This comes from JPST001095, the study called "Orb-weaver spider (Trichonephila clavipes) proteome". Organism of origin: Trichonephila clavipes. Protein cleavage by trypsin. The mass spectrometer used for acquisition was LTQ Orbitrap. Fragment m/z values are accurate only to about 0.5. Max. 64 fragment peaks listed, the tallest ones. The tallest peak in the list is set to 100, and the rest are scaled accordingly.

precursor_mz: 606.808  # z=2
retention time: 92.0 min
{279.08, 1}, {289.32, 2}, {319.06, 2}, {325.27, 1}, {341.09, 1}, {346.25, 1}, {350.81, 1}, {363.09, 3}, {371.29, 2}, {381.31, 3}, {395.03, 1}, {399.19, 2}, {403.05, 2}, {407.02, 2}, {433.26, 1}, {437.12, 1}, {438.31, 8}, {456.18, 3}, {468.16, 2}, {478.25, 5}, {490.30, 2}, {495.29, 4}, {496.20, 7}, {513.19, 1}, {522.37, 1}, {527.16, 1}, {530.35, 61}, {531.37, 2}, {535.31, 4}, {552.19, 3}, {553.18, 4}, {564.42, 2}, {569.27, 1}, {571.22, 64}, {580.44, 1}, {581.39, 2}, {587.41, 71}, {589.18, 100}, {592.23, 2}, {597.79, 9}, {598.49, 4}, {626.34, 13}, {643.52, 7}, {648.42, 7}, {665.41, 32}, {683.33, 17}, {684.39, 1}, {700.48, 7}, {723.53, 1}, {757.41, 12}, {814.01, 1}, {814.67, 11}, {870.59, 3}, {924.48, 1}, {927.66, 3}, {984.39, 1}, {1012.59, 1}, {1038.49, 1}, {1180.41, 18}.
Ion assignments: 433.26: y5, 530.35: y6 +P, 757.41: y8 +NI, 870.59: y9 +L, 927.66: y10 +G, 456.18: b7, 683.33: b9 +NI, 924.48: b12 +PSG, 626.34: y7-NH3, 438.31: b7-H2O, 552.19: b8-H2O, 553.18: b8-NH3, 665.41: b9-H2O, 597.79: precursor-H2O(2+), 531.37: y6 isotope, 684.39: b9 isotope
Proposed peptide: GGGGGGLNIPSGGGR (prob. 45%) or GGGGGLNIPSGGGGR (prob. 40%)
Different peptides fit this precursor.
Observed mass: 1211.601 Da